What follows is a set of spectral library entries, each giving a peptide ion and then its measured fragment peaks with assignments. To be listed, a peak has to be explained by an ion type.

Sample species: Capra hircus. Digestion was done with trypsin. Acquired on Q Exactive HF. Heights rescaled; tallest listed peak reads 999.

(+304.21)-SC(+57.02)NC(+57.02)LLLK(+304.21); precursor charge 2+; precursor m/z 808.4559
133.043 : 139 imm C(cam)
305.209 : 349 cleaved tag
364.244 : 69 a1
387.207 : 57 internal C(+57.02)LL
388.165 : 53 internal NC(+57.02)L
392.241 : 391 b1
451.313 : 843 y1
524.277 : 87 a2
534.257 : 54 b2-H2O
552.271 : 154 b2
564.398 : 353 y2
638.329 : 48 a3
666.315 : 420 b3
677.485 : 216 y3
790.567 : 60 y4
798.353 : 402 a4
826.344 : 996 b4
911.436 : 513 a5
922.408 : 77 b5-NH3
939.429 : 999 b5
950.593 : 101 y5
1024.521 : 235 a6
1034.510 : 57 b6-H2O
1035.487 : 46 b6-NH3
1052.512 : 881 b6
1064.646 : 61 y6
1137.601 : 95 a7
1165.602 : 281 b7
Confidence in the match: almost certain, 99%

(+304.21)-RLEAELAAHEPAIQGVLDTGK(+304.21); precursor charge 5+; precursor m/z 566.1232
101.071 : 146 imm Q
102.055 : 93 imm E
110.071 : 863 imm H
129.102 : 132 internal GV-CO
157.098 : 36 internal GV
169.096 : 180 internal PA
186.087 : 63 internal QG
189.086 : 93 internal DT-CO
199.071 : 35 internal DT-H2O
201.122 : 35 internal LD-CO
217.082 : 79 internal DT
229.118 : 58 internal LD
267.110 : 63 internal HE
282.182 : 53 internal PAI
338.144 : 37 internal AHE
352.226 : 37 b3++
353.701 : 76 y4-H2O++
410.245 : 48 y5-H2O++
432.584 : 275 b9+++
451.315 : 533 y1
452.260 : 96 b5++
475.596 : 747 b10+++
507.949 : 610 b11+++
508.340 : 250 y2
508.803 : 146 b6++
531.627 : 999 b12+++
544.321 : 444 b7++
569.322 : 92 b13+++
579.842 : 487 b8++
609.382 : 243 y3
631.010 : 81 b15+++
648.368 : 217 b9++
706.400 : 69 y4-H2O
712.893 : 560 b10++
724.413 : 165 y4
761.415 : 119 b11++
796.938 : 270 b12++
819.481 : 60 y5-H2O
837.493 : 50 y5
853.478 : 90 b13++
903.518 : 93 b5
946.023 : 98 b15++
1016.609 : 59 b6
1087.642 : 100 b7
1158.670 : 351 b8
Confidence in the match: almost certain, 99%